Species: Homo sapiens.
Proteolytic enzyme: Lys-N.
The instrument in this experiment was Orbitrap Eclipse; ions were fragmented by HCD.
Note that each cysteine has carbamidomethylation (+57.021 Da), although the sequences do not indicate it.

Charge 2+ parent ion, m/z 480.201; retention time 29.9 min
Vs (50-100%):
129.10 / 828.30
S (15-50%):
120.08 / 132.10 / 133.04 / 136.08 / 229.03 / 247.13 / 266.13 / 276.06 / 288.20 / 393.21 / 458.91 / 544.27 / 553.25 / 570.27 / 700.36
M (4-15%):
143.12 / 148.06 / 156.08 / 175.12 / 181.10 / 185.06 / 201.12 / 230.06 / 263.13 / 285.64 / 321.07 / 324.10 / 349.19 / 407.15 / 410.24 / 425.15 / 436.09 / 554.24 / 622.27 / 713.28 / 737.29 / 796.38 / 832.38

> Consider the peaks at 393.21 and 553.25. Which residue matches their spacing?
The spacing comes out at 160.04. That corresponds to cysteine (C) with carbamidomethylation, residue mass 160.03.

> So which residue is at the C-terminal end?
Leucine or isoleucine [L/I].

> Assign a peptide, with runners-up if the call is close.
KTYCCDL
Assignment confidence: 99%
Other possibilities: n/a

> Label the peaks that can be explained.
{"y1": 132.10, "Imm-C(cam)": 133.04, "Imm-Y": 136.08, "y2": 247.13, "b3": 393.21, "y3": 407.15, "internal CCD": 436.09, "b4": 553.25, "b5": 713.28, "b6": 828.30}

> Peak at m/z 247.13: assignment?
The ion y2 accounts for m/z 247.13: the last 2 residues (DL), charge 1+.

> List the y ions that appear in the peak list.
y1, y2 and y3.

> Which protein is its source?
Mitochondrial carrier homolog 2 (MTCH2, Q9Y6C9), residues 293 to 299.